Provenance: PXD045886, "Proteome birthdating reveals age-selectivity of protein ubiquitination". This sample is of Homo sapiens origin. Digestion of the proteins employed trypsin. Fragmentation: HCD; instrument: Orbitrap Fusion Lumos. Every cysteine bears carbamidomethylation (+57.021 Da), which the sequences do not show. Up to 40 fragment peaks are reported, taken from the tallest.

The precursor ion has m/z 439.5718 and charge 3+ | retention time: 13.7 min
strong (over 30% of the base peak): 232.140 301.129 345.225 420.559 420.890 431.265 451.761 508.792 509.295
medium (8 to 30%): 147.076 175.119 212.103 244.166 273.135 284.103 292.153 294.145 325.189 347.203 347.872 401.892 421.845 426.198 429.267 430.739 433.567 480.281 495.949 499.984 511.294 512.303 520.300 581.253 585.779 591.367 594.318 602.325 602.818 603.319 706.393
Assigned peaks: none made
Rank 1: no reliable match
Measured neutral mass: 1315.694 Da